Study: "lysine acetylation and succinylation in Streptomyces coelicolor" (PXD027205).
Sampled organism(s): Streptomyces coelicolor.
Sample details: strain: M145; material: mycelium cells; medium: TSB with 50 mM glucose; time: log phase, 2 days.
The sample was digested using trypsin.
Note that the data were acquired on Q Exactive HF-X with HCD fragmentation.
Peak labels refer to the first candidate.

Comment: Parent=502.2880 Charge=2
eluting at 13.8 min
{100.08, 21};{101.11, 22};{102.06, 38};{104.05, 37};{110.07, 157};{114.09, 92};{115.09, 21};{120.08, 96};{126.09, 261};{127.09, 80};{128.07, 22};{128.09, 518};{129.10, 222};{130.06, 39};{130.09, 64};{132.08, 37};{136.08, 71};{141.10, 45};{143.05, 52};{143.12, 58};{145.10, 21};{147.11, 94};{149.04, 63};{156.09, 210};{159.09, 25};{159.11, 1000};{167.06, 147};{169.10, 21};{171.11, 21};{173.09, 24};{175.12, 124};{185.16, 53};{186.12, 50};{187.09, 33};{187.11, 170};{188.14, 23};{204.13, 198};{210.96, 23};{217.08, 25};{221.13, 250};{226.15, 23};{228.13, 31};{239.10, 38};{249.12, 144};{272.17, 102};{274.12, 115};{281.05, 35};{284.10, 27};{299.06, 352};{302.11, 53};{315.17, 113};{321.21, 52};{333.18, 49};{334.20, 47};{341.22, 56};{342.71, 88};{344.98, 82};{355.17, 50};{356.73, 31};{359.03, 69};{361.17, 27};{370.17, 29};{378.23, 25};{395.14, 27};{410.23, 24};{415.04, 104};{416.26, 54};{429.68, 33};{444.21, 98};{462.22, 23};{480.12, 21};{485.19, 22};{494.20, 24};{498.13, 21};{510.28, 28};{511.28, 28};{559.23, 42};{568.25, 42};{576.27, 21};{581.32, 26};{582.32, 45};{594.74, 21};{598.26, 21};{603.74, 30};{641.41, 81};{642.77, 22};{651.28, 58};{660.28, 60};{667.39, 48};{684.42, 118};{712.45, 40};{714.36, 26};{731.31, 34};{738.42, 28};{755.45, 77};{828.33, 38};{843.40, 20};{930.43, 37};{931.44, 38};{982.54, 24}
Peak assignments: 175.12 -> y_1 +R, 416.26 -> y_4 +GLA, 684.42 -> y_6 +PK(carb), 342.71 -> y_6^2, 755.45 -> y_7 +A, 378.23 -> y_7^2, 249.12 -> b_2 +TF, 667.39 -> y_6-NH3, 334.20 -> y_6-NH3^2, 738.42 -> y_7-NH3, 221.13 -> a_2, 120.08 -> Imm-F
Match: TFAPK(carb)GLAR
Conf.: 35%
Neutral mass: 1002.561 Da